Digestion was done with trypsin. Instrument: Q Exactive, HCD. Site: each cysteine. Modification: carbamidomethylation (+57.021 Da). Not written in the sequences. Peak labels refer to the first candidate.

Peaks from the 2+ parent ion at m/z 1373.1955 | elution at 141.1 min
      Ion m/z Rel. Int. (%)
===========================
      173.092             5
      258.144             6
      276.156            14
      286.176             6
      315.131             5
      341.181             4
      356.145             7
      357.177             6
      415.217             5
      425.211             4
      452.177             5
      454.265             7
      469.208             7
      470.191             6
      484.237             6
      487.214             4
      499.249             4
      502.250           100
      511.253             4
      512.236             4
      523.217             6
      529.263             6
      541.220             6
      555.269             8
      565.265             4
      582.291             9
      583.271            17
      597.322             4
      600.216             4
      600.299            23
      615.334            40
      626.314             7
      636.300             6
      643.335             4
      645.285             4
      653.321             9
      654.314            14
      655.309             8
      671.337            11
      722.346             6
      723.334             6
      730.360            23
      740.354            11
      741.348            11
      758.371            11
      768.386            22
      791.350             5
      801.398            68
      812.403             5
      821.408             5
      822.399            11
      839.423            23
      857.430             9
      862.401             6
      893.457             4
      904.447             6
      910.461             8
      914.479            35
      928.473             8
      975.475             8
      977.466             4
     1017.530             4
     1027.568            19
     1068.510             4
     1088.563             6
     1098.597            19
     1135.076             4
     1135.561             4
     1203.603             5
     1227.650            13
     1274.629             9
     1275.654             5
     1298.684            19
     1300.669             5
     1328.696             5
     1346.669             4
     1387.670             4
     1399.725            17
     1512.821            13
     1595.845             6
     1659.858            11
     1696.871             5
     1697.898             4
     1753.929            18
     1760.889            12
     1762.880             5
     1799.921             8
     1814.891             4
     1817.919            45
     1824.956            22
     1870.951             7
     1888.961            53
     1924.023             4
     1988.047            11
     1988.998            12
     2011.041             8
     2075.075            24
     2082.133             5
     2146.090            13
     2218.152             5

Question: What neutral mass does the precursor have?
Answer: By the relation M = (m/z − 1.00728) × 2, M is 2744.376 Da.

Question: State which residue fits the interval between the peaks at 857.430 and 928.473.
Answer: They sit 71.043 apart, and that matches alanine (A) (residue mass 71.037).

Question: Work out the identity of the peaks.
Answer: [(173.092, "b2+"), (258.144, "y2-H2O+"), (276.156, "y2+"), (286.176, "b3+"), (315.131, "int ENA"), (356.145, "int PEE"), (357.177, "int IEN"), (415.217, "b4+"), (484.237, "y4-H2O+"), (502.250, "y4+"), (511.253, "b5-H2O+"), (512.236, "b5-NH3+"), (529.263, "b5+"), (582.291, "b6-H2O+"), (583.271, "b6-NH3+"), (597.322, "y5-H2O+"), (600.299, "b6+"), (615.334, "y5+"), (653.321, "b7-H2O+"), (654.314, "b7-NH3+"), (671.337, "b7+"), (730.360, "y6+"), (740.354, "b8-H2O+"), (741.348, "b8-NH3+"), (758.371, "b8+"), (801.398, "y7+"), (839.423, "b9-H2O+"), (857.430, "b9+"), (910.461, "b10-H2O+"), (914.479, "y8+"), (928.473, "b10+"), (1027.568, "y9+"), (1098.597, "y10+"), (1227.650, "y11+"), (1298.684, "y12+"), (1346.669, "b14+"), (1399.725, "y13+"), (1512.821, "y14+"), (1595.845, "y15-CH4SO+"), (1659.858, "y15+"), (1753.929, "y17-CH4SO+"), (1760.889, "y16+"), (1799.921, "y17-H2O+"), (1814.891, "b19-NH3+"), (1817.919, "y17+"), (1824.956, "y18-CH4SO+"), (1870.951, "y18-H2O+"), (1888.961, "y18+"), (1924.023, "y19-CH4SO+"), (1988.047, "y19+"), (2075.075, "y20+"), (2146.090, "y21+")]

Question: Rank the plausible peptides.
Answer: TAIENAASVAGTM[Oxidation]LTAEALIADLPEEK [0.99]